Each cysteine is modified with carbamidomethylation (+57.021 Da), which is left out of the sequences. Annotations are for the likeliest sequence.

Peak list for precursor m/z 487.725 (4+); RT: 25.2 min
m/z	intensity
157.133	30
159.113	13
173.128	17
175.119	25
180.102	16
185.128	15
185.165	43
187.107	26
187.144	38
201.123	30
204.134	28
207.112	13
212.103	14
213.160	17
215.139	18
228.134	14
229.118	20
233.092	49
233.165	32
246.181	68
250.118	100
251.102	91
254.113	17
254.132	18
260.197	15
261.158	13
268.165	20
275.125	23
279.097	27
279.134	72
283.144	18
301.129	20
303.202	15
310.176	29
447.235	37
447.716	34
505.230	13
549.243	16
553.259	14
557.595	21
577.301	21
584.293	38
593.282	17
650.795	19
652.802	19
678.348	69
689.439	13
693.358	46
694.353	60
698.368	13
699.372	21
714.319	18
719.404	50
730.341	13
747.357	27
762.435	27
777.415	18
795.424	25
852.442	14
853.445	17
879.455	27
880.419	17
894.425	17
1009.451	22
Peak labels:
y2 +YK: 310.18
y3 +H: 447.24
y4 +H: 584.29
y5 +Y: 747.36
y6 +F: 894.43
y6 2+: 447.72
y7 +D: 1009.45
y7 2+: 505.23
y11 2+: 730.34
y13 3+ +PN: 557.60
y8-NH3 2+: 553.26
y10-H2O 2+: 652.80
a2: 250.12
PNHEA internal: 549.24
Top hit: NYPNHEAIDFYHHYK
Estimated probability: 99%
Molecular formula: C91H118N24O25
Monoisotopic mass: 1946.8700 Da
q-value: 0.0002

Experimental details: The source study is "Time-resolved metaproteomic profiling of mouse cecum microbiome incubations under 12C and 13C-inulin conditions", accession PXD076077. Proteolysis was carried out with trypsin. Acquired on Orbitrap Fusion with HCD.